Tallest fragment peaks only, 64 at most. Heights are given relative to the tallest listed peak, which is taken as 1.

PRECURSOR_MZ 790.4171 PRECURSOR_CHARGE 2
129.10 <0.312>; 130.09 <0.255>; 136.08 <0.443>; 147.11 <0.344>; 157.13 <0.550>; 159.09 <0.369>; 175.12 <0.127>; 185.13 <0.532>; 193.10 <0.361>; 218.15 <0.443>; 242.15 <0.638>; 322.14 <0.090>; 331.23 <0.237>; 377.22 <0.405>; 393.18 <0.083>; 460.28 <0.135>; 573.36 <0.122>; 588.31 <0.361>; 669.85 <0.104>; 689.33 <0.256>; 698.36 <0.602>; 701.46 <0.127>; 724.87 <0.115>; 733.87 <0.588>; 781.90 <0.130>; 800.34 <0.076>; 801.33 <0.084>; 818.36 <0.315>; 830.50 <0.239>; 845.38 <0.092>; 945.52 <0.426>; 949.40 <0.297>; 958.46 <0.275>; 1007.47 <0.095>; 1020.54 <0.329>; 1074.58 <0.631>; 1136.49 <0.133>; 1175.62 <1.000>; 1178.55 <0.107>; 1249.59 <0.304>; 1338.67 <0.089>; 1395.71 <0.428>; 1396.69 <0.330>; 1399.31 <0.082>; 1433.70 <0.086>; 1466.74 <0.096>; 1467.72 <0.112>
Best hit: IAGYTEDEKLEIAK, probability 99%
Modifications: none
Formula: C70H114N16O25
Monoisotopic mass: 1578.8141 Da
Mass error: +3.5 ppm
Intensity explained: 72%
Cleavages seen: 13 of 13
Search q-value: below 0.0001
Observed mass: 1578.820 Da
Assigned peaks:
m/z 147.11: y1
m/z 218.15: y2
m/z 331.23: y3
m/z 460.28: y4
m/z 573.36: y5
m/z 701.46: y6
m/z 830.50: y7
m/z 945.52: y8
m/z 1074.58: y9
m/z 1175.62: y10
m/z 588.31: y10++
m/z 1338.67: y11
m/z 669.85: y11++
m/z 1395.71: y12
m/z 698.36: y12++
m/z 1466.74: y13
m/z 733.87: y13++
m/z 185.13: b2
m/z 242.15: b3
m/z 1007.47: b9
m/z 1249.59: b11
m/z 1433.70: b13
m/z 129.10: y1-H2O
m/z 130.09: y1-NH3
m/z 724.87: y13-H2O++
m/z 157.13: a2
m/z 781.90: prec-NH3++
m/z 322.14: GYT internal
m/z 393.18: AGYT internal
m/z 136.08: immonium Y

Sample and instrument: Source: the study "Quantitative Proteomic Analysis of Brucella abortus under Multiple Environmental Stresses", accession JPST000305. The biological material was derived from Brucella abortus. Experimental condition: strain: 104-M; material: cells. Digestion of the proteins employed trypsin. Spectrometer: Q Exactive.